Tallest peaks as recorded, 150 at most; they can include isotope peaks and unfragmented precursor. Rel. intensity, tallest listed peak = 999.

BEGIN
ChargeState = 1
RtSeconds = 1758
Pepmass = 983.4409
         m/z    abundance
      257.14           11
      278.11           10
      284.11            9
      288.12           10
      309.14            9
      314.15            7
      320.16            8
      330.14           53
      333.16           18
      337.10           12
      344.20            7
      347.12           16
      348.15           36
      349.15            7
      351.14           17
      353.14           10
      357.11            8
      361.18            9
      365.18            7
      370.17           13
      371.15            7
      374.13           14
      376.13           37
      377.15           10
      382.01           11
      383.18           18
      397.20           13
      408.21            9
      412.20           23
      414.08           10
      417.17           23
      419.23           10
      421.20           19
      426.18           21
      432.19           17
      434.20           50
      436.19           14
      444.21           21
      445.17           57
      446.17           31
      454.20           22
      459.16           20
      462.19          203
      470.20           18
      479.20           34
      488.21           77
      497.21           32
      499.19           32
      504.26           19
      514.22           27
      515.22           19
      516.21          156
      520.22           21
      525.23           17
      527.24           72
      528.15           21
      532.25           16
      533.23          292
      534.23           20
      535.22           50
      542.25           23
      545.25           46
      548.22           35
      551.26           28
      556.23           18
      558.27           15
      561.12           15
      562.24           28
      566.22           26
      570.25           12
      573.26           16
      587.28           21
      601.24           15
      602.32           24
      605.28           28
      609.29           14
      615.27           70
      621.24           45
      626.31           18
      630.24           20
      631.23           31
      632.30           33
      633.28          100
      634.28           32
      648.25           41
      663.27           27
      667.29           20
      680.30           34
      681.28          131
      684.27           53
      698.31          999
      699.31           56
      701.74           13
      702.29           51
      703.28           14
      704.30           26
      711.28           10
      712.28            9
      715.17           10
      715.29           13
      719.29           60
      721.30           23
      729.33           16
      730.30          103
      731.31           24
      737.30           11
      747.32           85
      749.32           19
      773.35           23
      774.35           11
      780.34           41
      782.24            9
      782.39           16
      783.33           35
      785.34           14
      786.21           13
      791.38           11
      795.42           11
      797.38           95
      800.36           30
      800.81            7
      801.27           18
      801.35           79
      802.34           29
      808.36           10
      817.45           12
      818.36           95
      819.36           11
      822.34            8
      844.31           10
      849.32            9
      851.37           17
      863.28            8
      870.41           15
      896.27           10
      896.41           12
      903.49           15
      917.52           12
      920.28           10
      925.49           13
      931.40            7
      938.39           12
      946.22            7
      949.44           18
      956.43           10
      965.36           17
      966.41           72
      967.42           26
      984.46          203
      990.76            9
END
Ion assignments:
y4	514.22
y5 +S	601.24
y6 +P	698.31
y7 +V	797.38
b4	383.18
b6 +SY	633.28
b7 +N	747.32
b8 +A	818.36
y4-NH3	497.21
y6-H2O	680.30
y6-NH3	681.28
y7-NH3	780.34
b4-H2O	365.18
b6-H2O	615.27
b7-H2O	729.33
b7-NH3	730.30
b8-H2O	800.36
b8-NH3	801.35
parent-NH3	966.41
internal YN	278.11
internal PSY-H2O	330.14
internal PSY	348.15
internal YNA	349.15
internal PSYN	462.19
internal PSYNA	533.23
y4 13C	515.22
internal PSYNA 13C	534.23
b6 13C	634.28
y6 13C	699.31
b7-NH3 13C	731.31
b8-NH3 13C	802.34
b8 13C	819.36
parent-NH3 13C	967.42
Suggested sequence: GEVPSYNAF
Conf.: 99%
Next best: none close
Calculated monoisotopic mass: 982.4396 Da
Precursor mass error: -6.1 ppm
Explained intensity: 52%
Backbone bonds with an ion: 7 of 8
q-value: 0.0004
Protein's organism: Homo sapiens
Order not shown by the fragments: G1-E2

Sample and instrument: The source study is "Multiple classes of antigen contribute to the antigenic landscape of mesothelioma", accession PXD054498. Origin (species): Homo sapiens. Experimental condition: material: pleural effusion cells; clinical group: epithelioid malignant pleural mesothelioma; extract: HLA class I peptides (W6/32 immunoprecipitation). A protease was not used on the sample before the peptides were measured. These spectra were measured on Bruker Daltonics timsTOF series.